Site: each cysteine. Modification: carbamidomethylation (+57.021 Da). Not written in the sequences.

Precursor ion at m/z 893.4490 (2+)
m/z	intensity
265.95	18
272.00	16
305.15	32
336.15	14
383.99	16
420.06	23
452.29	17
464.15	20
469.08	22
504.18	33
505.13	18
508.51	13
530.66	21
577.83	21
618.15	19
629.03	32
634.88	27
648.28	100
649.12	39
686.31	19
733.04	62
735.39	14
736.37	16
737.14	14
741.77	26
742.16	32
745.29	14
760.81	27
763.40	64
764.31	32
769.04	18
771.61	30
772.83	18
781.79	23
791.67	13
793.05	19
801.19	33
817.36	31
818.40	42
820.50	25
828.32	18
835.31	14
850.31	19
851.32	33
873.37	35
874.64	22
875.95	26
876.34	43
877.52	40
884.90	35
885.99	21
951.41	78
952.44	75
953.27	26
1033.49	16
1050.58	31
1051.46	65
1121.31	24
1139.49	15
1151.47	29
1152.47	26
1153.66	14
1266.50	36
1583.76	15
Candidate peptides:
* GFTSEITVTSN(+0.98)GKSASAK (confidence 90%)
Mods: deamidation on N11
Elemental formula: C75H124N20O30
Calculated mass: 1784.8792 Da
Precursor error: +2.4 ppm
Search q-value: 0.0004
Protein: Phosphocarrier protein HPr (ptsH, P0AA06)
Protein's organism: Escherichia coli
Measured neutral mass: 1784.883 Da
Fragment annotation: 305.15 = y3; 504.18 = b5-H2O; 648.28 = y7; 649.12 = y7 M+1; 736.37 = b7; 745.29 = y8-H2O; 763.40 = y8; 764.31 = y8 M+1; 791.67 = y16^2+; 817.36 = b8-H2O; 820.50 = b17^2+; 835.31 = b8; 850.31 = y9; 951.41 = y10; 1033.49 = y11-NH3; 1050.58 = y11; 1151.47 = y12; 1152.47 = y12 M+1

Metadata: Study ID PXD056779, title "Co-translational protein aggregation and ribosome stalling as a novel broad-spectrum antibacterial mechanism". The material is from Escherichia coli. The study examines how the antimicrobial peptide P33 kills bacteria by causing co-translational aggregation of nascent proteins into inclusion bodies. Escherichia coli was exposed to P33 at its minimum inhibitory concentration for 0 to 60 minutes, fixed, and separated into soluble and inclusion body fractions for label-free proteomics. The sample: material: cells. The sample was digested using trypsin. Spectrometer: LTQ Orbitrap Elite. Fragment masses are of low resolution, good to about 0.5 m/z.